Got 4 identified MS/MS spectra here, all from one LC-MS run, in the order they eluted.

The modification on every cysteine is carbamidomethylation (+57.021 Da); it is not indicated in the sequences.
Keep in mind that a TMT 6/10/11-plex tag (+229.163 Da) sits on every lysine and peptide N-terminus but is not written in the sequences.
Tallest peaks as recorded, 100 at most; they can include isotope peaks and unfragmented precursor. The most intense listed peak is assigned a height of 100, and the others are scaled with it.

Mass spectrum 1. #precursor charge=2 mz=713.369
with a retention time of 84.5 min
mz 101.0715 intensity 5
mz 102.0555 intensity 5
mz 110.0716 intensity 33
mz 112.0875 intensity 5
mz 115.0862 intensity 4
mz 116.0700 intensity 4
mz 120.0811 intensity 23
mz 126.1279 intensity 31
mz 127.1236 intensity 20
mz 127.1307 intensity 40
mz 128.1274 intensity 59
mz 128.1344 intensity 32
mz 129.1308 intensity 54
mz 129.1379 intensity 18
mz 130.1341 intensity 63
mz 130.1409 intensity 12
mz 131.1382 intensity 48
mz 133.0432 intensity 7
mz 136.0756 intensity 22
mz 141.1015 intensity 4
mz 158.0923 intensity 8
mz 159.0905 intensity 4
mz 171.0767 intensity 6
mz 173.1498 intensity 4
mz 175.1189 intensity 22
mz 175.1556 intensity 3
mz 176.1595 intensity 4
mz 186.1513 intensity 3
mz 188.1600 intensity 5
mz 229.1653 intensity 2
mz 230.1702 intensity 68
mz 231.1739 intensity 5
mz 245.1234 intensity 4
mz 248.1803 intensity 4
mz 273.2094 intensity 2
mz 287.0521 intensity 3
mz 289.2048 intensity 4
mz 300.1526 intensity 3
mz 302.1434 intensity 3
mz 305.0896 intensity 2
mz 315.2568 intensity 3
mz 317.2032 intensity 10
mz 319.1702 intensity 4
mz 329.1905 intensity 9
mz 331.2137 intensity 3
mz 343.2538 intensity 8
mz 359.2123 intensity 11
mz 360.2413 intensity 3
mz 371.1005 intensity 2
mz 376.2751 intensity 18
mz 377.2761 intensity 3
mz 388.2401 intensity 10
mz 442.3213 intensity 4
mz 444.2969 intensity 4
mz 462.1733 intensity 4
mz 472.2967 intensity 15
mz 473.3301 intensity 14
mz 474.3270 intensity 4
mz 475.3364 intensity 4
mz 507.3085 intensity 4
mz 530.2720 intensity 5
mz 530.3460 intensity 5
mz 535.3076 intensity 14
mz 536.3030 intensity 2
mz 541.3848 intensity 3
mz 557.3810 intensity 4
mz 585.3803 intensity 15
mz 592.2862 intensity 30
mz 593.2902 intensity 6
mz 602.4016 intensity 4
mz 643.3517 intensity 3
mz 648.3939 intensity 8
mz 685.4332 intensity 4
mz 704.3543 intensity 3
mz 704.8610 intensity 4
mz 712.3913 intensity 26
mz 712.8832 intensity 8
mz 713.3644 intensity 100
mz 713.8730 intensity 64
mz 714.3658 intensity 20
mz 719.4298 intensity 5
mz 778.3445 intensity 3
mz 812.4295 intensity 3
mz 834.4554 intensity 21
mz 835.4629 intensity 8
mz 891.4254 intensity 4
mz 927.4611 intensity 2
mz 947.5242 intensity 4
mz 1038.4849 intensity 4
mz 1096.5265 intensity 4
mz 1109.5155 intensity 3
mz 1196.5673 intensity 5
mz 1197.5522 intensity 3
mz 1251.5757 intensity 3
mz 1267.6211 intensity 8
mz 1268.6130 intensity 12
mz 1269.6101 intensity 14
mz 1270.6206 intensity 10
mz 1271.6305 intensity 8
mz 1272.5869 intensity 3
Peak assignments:
175.1189	y1
319.1702	y3
592.2862	y5
778.3445	y7
891.4254	y8
1038.4849	y9
317.2032	b1
388.2401	b2
535.3076	b3
648.3939	b4
719.4298	b5
834.4554	b6
947.5242	b7
158.0923	y1-NH3
245.1234	y2-NH3
302.1434	y3-NH3
462.1733	y4-NH3
289.2048	a1
360.2413	a2
507.3085	a3
704.3543	precursor-H2O²⁺
704.8610	precursor-NH3²⁺
300.1526	int(IAD)
305.0896	int(CGS)
112.0875	Imm-R-NH3
120.0811	Imm-F
133.0432	Imm-C(cam)
230.1702	whole tag
126.1279	reporter ion
127.1236	reporter ion
127.1307	reporter ion
128.1274	reporter ion
128.1344	reporter ion
129.1308	reporter ion
129.1379	reporter ion
130.1341	reporter ion
130.1409	reporter ion
131.1382	reporter ion
231.1739	whole tag+i
593.2902	y5+i
835.4629	b6+i
Best candidate: SAFIADLCGSR
Match confidence: 99%
Intensity explained: 55%; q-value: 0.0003

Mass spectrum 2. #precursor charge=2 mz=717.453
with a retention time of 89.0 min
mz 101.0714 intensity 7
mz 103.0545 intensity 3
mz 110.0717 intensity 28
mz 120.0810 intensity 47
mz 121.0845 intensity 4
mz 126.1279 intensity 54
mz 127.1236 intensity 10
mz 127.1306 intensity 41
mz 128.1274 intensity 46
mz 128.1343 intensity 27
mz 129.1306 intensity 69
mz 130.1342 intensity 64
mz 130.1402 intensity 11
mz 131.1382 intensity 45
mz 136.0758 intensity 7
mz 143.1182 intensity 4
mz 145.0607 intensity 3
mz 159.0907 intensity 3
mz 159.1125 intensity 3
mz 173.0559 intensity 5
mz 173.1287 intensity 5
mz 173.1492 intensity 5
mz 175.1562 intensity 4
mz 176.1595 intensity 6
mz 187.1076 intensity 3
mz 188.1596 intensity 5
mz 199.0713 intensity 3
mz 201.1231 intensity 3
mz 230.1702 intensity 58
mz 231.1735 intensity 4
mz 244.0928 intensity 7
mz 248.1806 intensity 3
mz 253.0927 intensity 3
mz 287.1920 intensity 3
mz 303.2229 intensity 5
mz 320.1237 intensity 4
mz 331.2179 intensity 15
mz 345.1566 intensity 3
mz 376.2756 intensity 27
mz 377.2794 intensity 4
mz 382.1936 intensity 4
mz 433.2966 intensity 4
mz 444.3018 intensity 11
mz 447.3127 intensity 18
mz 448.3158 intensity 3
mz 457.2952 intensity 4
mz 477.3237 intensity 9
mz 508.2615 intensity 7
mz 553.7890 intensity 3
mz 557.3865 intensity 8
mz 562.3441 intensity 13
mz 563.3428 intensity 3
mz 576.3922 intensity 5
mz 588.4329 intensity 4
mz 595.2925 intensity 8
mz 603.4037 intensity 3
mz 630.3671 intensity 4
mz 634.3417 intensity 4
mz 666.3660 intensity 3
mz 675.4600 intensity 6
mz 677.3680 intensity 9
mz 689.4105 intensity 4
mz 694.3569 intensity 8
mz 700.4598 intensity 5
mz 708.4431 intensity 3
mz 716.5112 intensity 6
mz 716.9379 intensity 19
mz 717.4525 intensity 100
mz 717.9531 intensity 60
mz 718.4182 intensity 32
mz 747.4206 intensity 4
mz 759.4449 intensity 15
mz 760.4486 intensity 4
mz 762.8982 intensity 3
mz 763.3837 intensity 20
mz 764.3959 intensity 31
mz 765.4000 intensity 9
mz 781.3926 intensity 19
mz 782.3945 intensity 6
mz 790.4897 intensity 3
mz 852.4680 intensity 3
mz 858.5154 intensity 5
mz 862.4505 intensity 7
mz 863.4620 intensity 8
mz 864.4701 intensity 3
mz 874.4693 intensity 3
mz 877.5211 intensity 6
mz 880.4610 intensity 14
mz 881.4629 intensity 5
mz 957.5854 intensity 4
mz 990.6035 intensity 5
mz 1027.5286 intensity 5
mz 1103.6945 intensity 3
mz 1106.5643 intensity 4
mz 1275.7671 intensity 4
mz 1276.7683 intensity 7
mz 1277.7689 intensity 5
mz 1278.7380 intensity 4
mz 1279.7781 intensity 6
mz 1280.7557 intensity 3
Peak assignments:
376.2756	y1
477.3237	y2
576.3922	y3
675.4600	y4
790.4897	y5
877.5211	y6
990.6035	y7
1103.6945	y8
331.2179	b1
444.3018	b2
557.3865	b3
759.4449	b5
858.5154	b6
957.5854	b7
303.2229	a1
708.4431	precursor-H2O²⁺
717.4525	precursor²⁺
230.1702	whole tag
126.1279	reporter ion
127.1236	reporter ion
127.1306	reporter ion
128.1274	reporter ion
128.1343	reporter ion
129.1306	reporter ion
130.1342	reporter ion
130.1402	reporter ion
131.1382	reporter ion
231.1735	whole tag+i
377.2794	y1+i
717.9531	precursor²⁺+i
760.4486	b5+i
Best candidate: TLLSDVVTK
Match confidence: 99%
Intensity explained: 59%; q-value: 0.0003

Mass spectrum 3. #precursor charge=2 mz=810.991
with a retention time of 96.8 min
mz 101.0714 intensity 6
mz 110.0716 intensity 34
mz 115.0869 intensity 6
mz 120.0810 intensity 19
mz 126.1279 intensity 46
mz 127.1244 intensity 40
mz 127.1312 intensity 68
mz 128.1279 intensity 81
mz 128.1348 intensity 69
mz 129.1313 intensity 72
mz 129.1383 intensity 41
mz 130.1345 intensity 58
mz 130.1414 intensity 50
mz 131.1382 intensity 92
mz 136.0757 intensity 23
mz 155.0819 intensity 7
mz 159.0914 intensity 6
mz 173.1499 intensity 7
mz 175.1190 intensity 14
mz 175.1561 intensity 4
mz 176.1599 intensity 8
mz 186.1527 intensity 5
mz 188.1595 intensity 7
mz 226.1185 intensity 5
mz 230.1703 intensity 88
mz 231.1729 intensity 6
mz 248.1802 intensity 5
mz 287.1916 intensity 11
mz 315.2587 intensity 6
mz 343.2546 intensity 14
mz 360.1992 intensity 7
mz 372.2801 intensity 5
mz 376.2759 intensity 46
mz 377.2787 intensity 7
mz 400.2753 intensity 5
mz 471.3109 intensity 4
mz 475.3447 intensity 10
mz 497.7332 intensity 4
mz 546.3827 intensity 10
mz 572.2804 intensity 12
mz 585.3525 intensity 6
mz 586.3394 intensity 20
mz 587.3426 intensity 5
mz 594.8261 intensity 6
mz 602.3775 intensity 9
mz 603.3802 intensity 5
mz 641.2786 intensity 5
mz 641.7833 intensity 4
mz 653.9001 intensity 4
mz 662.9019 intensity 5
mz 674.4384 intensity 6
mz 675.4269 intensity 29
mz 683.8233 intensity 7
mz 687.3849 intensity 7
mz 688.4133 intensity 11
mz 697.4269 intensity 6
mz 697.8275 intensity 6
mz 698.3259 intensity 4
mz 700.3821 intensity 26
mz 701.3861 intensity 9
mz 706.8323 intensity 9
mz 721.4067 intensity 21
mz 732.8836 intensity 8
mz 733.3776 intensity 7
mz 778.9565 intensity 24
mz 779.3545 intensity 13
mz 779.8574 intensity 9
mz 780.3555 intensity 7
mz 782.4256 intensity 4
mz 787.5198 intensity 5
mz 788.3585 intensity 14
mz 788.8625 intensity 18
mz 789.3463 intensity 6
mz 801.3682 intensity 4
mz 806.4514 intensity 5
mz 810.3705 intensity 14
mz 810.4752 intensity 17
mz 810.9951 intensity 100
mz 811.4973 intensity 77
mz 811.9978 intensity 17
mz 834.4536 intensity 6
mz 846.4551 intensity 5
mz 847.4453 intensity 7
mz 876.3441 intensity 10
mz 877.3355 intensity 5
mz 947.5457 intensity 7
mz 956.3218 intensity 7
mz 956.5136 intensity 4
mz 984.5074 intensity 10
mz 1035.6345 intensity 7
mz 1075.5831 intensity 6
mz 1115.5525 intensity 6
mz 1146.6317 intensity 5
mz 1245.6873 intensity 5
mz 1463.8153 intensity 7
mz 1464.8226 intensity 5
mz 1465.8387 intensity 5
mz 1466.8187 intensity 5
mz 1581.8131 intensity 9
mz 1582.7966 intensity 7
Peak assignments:
376.2759	y1
475.3447	y2
546.3827	y3
674.4384	y4
787.5198	y5
1035.6345	y7
343.2546	b1
471.3109	b2
586.3394	b3
687.3849	b4
834.4536	b5
947.5457	b6
1075.5831	b7
1146.6317	b8
1245.6873	b9
315.2587	a1
101.0714	Imm-Q
120.0810	Imm-F
230.1703	whole tag
126.1279	reporter ion
127.1244	reporter ion
127.1312	reporter ion
128.1279	reporter ion
128.1348	reporter ion
129.1313	reporter ion
129.1383	reporter ion
130.1345	reporter ion
130.1414	reporter ion
131.1382	reporter ion
231.1729	whole tag+i
377.2787	y1+i
587.3426	b3+i
Best candidate: LQDTFLQAVK
Match confidence: 99%
Intensity explained: 54%; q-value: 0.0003

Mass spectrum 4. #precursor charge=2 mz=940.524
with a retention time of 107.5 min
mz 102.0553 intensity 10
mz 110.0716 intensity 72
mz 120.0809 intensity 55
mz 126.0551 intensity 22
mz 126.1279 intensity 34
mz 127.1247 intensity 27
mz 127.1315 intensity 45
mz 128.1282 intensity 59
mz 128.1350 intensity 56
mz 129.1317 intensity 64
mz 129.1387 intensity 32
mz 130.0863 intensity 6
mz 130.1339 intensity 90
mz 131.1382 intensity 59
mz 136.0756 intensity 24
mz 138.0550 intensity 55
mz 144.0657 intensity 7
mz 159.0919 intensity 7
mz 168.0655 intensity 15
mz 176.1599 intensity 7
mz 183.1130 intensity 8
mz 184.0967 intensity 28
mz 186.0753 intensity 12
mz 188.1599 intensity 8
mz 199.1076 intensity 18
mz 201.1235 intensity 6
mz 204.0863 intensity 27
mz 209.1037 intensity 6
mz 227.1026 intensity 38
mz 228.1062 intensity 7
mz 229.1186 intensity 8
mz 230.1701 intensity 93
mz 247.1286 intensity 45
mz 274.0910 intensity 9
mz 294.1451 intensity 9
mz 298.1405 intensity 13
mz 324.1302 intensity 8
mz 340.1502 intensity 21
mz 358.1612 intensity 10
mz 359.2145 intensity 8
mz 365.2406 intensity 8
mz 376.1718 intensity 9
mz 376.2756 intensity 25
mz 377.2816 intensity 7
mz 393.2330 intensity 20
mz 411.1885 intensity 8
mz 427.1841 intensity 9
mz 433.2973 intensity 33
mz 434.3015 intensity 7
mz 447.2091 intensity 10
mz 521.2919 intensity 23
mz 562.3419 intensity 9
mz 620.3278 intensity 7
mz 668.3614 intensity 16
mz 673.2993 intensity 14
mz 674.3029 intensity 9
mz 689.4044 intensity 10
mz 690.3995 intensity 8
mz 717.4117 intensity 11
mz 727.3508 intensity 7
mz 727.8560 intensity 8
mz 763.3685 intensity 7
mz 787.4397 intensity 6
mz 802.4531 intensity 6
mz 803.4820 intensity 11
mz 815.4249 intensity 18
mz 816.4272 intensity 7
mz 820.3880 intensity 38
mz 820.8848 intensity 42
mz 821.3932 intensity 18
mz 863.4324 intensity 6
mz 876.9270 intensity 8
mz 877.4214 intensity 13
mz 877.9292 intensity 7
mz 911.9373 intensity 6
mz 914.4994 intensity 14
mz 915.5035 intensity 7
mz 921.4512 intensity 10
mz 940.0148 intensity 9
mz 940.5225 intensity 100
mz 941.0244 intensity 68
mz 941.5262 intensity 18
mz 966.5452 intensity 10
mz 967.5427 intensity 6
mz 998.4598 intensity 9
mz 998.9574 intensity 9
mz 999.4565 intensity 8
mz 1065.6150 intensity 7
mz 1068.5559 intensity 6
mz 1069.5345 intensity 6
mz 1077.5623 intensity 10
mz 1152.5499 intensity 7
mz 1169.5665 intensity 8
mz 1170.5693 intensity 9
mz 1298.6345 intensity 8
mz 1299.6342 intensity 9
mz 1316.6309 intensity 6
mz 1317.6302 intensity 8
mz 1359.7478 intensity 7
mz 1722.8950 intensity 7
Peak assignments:
376.2756	y1
433.2973	y2
562.3419	y3
803.4820	y5
966.5452	y6
1065.6150	y7
1359.7478	y9
393.2330	b1
521.2919	b2
668.3614	b3
815.4249	b4
914.4994	b5
1077.5623	b6
365.2406	a1
940.5225	precursor²⁺
102.0553	Imm-E
120.0809	Imm-F
136.0756	Imm-Y
230.1701	whole tag
126.1279	reporter ion
127.1247	reporter ion
127.1315	reporter ion
128.1282	reporter ion
128.1350	reporter ion
129.1317	reporter ion
129.1387	reporter ion
130.1339	reporter ion
131.1382	reporter ion
377.2816	y1+i
434.3015	y2+i
816.4272	b4+i
915.5035	b5+i
941.0244	precursor²⁺+i
941.5262	precursor²⁺+2i
967.5427	y6+i
Best candidate: YQFFVYLQEGK
Match confidence: 99%
Intensity explained: 55%; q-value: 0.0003

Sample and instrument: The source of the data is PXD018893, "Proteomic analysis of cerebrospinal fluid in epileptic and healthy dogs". Species: Canis lupus familiaris. Cerebrospinal fluid proteomes of healthy dogs, dogs with idiopathic epilepsy with or without antiepileptic medication, and dogs with seizures due to structural brain abnormalities were compared. Individual samples were TMT-labelled and multiplexed with a pooled internal standard. CSF proteins (35 µg) reduced, alkylated, acetone-precipitated, trypsin-digested, TMT sixplex labelled with pooled internal standard; nanoLC on 50 cm PepMap C18, 120 min gradient, Q Exactive Plus positive mode DDA Top8 with HCD. Conditions of this sample: material: cerebrospinal fluid. Digestion of the proteins employed trypsin. For these measurements the instrument was Q Exactive Plus.